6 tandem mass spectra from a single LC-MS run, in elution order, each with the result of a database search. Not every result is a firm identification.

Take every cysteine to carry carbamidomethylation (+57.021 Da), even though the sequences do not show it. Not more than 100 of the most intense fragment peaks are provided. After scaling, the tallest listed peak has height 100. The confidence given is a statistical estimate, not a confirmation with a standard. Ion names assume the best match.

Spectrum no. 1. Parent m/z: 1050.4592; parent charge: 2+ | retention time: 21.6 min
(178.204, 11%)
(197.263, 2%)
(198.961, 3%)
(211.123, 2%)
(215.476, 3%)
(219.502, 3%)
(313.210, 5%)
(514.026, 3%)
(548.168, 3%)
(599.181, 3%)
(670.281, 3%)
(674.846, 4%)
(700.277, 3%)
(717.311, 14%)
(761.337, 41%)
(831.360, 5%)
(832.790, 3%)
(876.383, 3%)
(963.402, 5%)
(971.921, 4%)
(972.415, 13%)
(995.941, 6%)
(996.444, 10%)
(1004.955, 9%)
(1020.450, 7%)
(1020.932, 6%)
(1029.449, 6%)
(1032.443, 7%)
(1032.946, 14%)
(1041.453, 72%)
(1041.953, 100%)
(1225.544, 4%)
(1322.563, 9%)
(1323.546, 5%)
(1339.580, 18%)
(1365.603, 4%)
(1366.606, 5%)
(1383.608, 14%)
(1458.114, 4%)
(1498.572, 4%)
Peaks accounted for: 313.21: b2+, 717.31: b5+, 761.34: y8+, 831.36: b6+, 963.40: b18++, 972.42: y18++, 1041.45: prec-H2O++, 1041.95: prec-NH3++, 1322.56: b11-NH3+, 1339.58: b11+, 1365.60: y14-H2O+, 1366.61: y14-H2O+ isotope, 1383.61: y14+
Peptide call: RRECDNPAPQN(deam)GGASCPGR
Estimated confidence: 75%
Lower-ranked matches: none close
Measured neutral mass: 2098.904 Da

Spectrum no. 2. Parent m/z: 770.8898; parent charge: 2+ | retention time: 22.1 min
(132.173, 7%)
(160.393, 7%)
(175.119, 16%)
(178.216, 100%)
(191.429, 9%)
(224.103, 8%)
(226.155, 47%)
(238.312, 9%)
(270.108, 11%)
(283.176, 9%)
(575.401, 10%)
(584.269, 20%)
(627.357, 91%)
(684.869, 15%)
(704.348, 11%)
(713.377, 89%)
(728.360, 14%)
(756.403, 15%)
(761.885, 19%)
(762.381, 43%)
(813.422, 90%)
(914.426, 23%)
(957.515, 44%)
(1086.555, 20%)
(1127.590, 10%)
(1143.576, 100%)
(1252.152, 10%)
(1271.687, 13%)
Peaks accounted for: no ion series assigned
Peptide call: no peptide assigned
Measured neutral mass: 1539.765 Da

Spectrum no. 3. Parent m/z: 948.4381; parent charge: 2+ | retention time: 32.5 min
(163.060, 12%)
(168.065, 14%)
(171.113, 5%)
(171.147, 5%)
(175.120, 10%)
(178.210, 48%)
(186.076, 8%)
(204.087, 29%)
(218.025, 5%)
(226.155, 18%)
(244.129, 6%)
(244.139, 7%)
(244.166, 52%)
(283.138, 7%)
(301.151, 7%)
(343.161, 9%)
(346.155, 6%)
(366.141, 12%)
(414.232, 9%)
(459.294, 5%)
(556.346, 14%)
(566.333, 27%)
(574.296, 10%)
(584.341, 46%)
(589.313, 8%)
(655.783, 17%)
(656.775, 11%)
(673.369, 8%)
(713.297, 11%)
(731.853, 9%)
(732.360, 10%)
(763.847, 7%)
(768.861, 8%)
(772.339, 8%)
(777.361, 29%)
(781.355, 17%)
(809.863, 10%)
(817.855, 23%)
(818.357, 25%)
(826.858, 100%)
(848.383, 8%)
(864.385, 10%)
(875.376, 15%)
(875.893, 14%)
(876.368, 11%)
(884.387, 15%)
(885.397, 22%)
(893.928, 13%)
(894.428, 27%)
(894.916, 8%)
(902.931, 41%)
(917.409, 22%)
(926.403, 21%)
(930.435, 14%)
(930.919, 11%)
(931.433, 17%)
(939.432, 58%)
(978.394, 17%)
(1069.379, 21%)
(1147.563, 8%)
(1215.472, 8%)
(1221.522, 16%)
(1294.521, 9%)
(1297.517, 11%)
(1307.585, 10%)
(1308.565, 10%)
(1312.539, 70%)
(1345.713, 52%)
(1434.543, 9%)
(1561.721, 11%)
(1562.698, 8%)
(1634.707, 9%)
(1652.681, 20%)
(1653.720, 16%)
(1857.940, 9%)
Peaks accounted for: 171.11: b2+, 226.16: y2-H2O+, 244.13: int DK, 244.17: y2+, 301.15: int GDK, 343.16: b4+, 346.16: int CGK, 414.23: int GDKL, 556.35: a6+, 566.33: b6-H2O+, 584.34: b6+, 589.31: y5+, 656.78: y11++, 777.36: y13++, 817.86: b15-H2O++, 818.36: b15-H2O++ isotope, 826.86: b15++, 848.38: b8+, 875.38: b16++, 939.43: prec-H2O++, 1215.47: y10+, 1294.52: y11-H2O+, 1312.54: y11+, 1634.71: b15-H2O+
Peptide call: AVGDKLPECEAVCGKPK + a calcium ion in place of two protons (+37.947 Da) (site open)
Estimated confidence: 90%
Lower-ranked matches: none close
Measured neutral mass: 1894.862 Da

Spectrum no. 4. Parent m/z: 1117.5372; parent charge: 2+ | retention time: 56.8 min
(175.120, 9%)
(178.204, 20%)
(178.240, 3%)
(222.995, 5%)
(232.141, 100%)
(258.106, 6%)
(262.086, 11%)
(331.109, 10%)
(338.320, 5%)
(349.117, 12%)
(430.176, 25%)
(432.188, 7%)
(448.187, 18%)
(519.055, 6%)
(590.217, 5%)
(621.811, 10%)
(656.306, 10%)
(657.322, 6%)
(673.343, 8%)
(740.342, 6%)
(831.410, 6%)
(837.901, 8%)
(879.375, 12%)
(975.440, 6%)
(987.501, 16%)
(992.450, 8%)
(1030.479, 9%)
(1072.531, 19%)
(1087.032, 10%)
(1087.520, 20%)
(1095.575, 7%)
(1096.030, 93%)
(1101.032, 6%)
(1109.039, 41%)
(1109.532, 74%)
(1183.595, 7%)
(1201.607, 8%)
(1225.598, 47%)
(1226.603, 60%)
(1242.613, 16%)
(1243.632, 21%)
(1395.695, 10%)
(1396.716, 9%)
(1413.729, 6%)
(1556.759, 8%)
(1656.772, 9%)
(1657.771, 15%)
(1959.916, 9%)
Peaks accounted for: 175.12: y1+, 232.14: y2+, 262.09: b2+, 331.11: b3-H2O+, 349.12: b3+, 430.18: b4-H2O+, 448.19: b4+, 621.81: y12++, 656.31: y6-NH3+, 673.34: y6+, 831.41: y8+, 879.38: b8+, 992.45: b9+, 1030.48: b20++, 1109.04: prec-NH3++, 1109.53: prec-NH3++ isotope, 1225.60: y12-NH3+, 1226.60: y12-NH3+ isotope, 1242.61: y12+, 1395.70: y14-NH3+, 1656.77: b16-H2O+, 1657.77: b16-NH3+
Peptide call: TCSVITCGIPVTNGTP(ox)GRDGR
Estimated confidence: 30%
Lower-ranked matches: none close
Measured neutral mass: 2233.060 Da

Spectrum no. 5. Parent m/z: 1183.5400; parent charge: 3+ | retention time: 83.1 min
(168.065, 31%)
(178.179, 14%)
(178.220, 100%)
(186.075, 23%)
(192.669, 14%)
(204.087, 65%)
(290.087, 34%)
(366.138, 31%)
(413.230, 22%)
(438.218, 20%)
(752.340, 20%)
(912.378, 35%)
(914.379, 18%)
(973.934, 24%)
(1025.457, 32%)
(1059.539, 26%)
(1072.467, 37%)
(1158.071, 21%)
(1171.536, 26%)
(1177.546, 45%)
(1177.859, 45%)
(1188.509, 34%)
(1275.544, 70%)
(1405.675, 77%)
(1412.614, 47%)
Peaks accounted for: 752.34: y7+, 912.38: y8+, 1025.46: y9+, 1059.54: b10+, 1171.54: b22-H2O++, 1177.55: prec-NH3+++, 1188.51: y10+, 1275.54: y11+, 1405.68: b13+, 1412.61: y12+
Peptide call: VRNEGTTSTLTMNPVSFGNEHSYLCTATCGSR via the M+1 peak
Estimated confidence: 85%
Lower-ranked matches: none close
Organism: Macaca mulatta | Measured neutral mass: 3547.598 Da (M+1 peak)

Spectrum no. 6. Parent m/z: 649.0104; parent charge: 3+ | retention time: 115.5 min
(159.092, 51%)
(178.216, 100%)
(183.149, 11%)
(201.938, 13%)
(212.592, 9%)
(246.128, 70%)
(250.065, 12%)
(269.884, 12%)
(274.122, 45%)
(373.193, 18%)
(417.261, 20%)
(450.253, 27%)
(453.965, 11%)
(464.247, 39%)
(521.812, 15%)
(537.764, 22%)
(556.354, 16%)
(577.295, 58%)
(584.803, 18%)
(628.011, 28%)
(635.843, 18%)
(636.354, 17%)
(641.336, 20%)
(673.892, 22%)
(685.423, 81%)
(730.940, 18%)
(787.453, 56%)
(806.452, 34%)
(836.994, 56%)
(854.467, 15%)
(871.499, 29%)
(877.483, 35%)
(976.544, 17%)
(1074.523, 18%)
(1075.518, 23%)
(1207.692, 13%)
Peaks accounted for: 159.09: imm. W, 417.26: b3+, 464.25: b8++, 537.76: b9++, 577.30: b4+, 636.35: y11++, 685.42: y6+, 854.47: y7-NH3+, 871.50: y7+, 1074.52: b9+, 1075.52: b9+ isotope, 1207.69: y11-CH4SO+
Peptide call: RFICPLT(-h2o)GM(ox)WPINTLK
Estimated confidence: 35%
Lower-ranked matches: none close
Measured neutral mass: 1944.009 Da

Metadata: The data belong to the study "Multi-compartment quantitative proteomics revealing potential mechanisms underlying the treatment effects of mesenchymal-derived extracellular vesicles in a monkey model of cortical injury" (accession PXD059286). The sample analysed here came from Macaca mulatta. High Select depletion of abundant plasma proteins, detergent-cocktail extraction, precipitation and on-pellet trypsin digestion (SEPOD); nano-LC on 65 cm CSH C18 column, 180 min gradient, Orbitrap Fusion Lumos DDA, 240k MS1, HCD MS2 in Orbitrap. Recorded for this sample: material: depleted plasma; health: cortical injury of primary motor cortex; time: 14 days after injury (before second infusion). Proteins were proteolysed with trypsin. Fragmentation by HCD; spectra measured on Orbitrap Fusion Lumos.